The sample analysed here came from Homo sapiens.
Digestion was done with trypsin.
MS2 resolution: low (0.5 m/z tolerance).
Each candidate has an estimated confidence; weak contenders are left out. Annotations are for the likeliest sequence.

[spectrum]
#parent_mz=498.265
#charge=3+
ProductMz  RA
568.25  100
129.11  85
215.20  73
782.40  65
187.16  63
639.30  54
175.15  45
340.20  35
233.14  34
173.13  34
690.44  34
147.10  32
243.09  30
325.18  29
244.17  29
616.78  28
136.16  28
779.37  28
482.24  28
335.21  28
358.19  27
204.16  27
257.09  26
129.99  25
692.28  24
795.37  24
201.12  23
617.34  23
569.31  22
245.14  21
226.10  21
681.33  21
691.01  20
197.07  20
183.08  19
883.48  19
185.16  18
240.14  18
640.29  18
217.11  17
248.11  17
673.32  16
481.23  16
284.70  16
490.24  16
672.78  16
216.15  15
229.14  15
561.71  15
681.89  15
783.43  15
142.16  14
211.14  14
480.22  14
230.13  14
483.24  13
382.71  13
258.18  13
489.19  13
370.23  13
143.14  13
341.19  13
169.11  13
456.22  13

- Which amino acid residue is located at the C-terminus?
  K, that is, lysine.

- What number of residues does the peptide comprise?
  The peptide has 13 residues.

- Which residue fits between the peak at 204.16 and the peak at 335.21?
  A gap of 131.05 fits methionine (M), residue mass 131.04.

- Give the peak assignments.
  m/z 147.10: y1
m/z 204.16: y2
m/z 335.21: y3
m/z 482.24: y4
m/z 692.28: y6
m/z 779.37: y7
m/z 561.71: y10^2+
m/z 690.44: y12^2+
m/z 243.09: b2
m/z 358.19: b6^2+
m/z 129.11: y1-H2O
m/z 568.25: b5-H2O
m/z 215.20: a2
m/z 569.31: b5-H2O isotope

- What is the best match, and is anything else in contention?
  1) IEQNTKSPLFMGK [99%]

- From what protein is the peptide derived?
  Alpha-1-antitrypsin (SERPINA1, P01009), residues 399 to 411.

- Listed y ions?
  y1, y2, y3, y4, y6, y7, y10 and y12.